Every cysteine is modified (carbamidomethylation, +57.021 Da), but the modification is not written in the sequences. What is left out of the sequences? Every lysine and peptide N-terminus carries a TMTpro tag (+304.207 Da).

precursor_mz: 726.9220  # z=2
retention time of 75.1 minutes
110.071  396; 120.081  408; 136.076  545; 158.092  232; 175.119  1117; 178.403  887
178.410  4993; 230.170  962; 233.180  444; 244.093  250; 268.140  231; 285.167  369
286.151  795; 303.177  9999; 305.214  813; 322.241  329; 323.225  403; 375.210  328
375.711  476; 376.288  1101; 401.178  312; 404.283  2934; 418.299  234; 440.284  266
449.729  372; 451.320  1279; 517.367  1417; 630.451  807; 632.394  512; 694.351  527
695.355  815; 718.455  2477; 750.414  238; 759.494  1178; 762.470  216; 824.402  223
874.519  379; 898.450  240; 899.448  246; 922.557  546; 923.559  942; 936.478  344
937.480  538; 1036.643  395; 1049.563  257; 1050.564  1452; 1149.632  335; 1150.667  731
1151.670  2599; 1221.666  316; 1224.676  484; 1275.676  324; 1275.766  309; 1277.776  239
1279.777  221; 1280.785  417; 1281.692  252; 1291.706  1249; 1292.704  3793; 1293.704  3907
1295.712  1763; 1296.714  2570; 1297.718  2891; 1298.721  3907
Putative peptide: VILEYLDQR [99%]
Modifications: only the fixed ones; Monoisotopic mass: 1451.8309 Da; Precursor mass error: -1.0 ppm; Matched intensity: 34%; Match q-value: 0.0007; Protein: Choline transporter-like protein 2 (SLC44A2, Q8IWA5); Taxon: Homo sapiens; Order not fixed by the main ion series: L6-D7
Identified fragments: Y immonium 136.076 | y1-NH3 158.092 | y1 175.119 | y2-H2O 285.167 | y2-NH3 286.151 | y2 303.177 | whole tag 305.214 | a1 376.288 | y3-NH3 401.178 | b1 404.283 | b2 517.367 | b3 630.451 | y5 694.351 | b4 759.494 | b5 922.557 | y7 936.478 | y8 1049.563 | b7 1150.667

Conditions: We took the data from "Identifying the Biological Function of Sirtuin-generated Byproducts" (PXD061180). Material from Homo sapiens was analysed. Sample conditions: strain: HCT116; material: cell lysate; extract: soluble fraction after 48-58 °C heat gradient; multiplexed treatments: water control, O-acetyl-ADP-ribose, ADP-ribose, nicotinamide, NAD, AMP (1 mM each). The enzyme used for digestion was trypsin. Mass spectrometer: Orbitrap Fusion Lumos. Fragmentation method: HCD.